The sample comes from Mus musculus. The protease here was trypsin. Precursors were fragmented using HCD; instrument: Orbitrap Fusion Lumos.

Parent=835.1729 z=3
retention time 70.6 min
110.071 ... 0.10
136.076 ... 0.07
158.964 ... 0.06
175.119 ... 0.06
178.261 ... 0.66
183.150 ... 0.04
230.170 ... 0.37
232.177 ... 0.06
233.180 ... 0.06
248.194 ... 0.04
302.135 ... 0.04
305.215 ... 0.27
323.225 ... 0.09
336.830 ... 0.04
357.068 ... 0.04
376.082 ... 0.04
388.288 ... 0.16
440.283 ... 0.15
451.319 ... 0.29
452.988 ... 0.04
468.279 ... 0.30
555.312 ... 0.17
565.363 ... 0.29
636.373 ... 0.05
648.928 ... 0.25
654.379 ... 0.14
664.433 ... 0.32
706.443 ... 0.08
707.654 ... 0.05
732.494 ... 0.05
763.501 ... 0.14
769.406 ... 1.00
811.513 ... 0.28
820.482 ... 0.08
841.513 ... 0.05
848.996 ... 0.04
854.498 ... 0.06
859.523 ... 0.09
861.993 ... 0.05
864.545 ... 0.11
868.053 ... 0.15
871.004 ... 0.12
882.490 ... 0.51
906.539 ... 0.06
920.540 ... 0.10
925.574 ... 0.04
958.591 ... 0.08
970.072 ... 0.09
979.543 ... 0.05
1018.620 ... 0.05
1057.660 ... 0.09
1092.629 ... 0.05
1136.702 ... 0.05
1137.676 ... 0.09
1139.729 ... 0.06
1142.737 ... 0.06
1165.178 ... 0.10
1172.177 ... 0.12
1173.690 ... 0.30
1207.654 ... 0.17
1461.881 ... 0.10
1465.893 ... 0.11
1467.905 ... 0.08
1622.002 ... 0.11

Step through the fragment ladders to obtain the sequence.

Precursor m/z = 835.1729, charge = 3+, neutral mass = 2502.497 Da.

We read the y series from the C-terminus, starting from water plus a proton (19.018):
y1 451.319: +432.301 = K(+304.21)
y2 565.363: +114.044 = N
y3 664.433: +99.070 = V
y4 763.501: +99.068 = V
y5 864.545: +101.044 = T
y? 1622.002: +757.457 = a gap, left open
From the last y ion up to MH+: 881.50 = a gap, left open

Series: b; read from: N-terminus; start: a proton (1.007):
b1 468.279: +467.272 = Y with the terminal +304.21
b2 555.312: +87.033 = S
b3 654.379: +99.067 = V
b4 769.406: +115.027 = D
b5 882.490: +113.084 = L/I
b6 979.543: +97.053 = P
b7 1092.629: +113.086 = L/I
b8 1207.654: +115.025 = D

Across the two ladders, b 1207.654 to the complement of y 864.545: 432.31 = K(+304.21)

Calculated mass 2502.488 Da; matched peptide (tmtpro)-YSVDIPLDK(tmtpro)TVVNK(tmtpro). These steps cannot tell L from I.

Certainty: secure, 99%
Peak labels: {"136.076": "immonium Y", "302.135": "SVD internal", "305.215": "whole tag", "440.283": "a1", "451.319": "y1", "468.279": "b1", "555.312": "b2", "565.363": "y2", "636.373": "b3-H2O", "648.928": "y6^2+", "654.379": "b3", "664.433": "y3", "706.443": "y7^2+", "732.494": "K(tmtpro)TVV internal", "763.501": "y4", "769.406": "b4", "811.513": "y9^2+", "820.482": "b9^2+", "854.498": "a5", "859.523": "PLDK(tmtpro)T internal", "861.993": "b10-H2O^2+", "864.545": "y5", "868.053": "y10^2+", "871.004": "b10^2+", "882.490": "b5", "920.540": "b11^2+", "925.574": "y11^2+", "958.591": "PLDK(tmtpro)TV internal", "970.072": "b12^2+", "979.543": "b6", "1018.620": "y13^2+", "1092.629": "b7", "1207.654": "b8", "1622.002": "y9"}